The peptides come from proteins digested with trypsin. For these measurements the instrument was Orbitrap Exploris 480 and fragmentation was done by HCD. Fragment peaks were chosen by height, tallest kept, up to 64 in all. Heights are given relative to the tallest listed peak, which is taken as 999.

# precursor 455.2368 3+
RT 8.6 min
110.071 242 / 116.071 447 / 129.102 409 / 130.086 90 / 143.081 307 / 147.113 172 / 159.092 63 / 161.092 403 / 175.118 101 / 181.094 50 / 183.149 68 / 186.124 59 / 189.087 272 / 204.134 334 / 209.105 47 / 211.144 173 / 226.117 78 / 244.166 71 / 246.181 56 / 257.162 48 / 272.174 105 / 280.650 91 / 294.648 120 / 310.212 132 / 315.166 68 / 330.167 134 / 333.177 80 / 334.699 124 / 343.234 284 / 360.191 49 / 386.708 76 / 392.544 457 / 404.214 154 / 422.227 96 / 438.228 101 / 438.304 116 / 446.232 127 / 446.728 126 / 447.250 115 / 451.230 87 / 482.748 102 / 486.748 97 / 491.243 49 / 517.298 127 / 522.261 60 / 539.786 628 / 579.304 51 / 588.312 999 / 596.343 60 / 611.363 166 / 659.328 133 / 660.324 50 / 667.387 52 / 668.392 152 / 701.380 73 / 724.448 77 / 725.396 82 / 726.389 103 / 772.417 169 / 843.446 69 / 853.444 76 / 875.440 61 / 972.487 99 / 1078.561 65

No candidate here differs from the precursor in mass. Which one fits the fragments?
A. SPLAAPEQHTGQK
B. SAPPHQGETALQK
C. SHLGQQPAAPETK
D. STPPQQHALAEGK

Answer: D
For the b and y ions, the match counts are 1 for A, 1 for B, 1 for C and 11 for D.

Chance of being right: 99%
Explained peaks: 110.071 = imm H, 129.102 = y1-H2O, 130.086 = y1-NH3, 147.113 = y1, 161.092 = a2, 186.124 = y2-H2O, 189.087 = b2, 204.134 = y2, 209.105 = internal HA, 226.117 = internal PQ, 315.166 = y3-H2O, 333.177 = y3, 360.191 = y10+++, 392.544 = y11+++, 404.214 = y4, 451.230 = internal PPQQ, 482.748 = y9-NH3++, 517.298 = y5, 539.786 = y10++, 579.304 = y11-H2O++, 588.312 = y11++, 659.328 = internal PPQQHA, 725.396 = y7, 853.444 = y8, 1078.561 = y10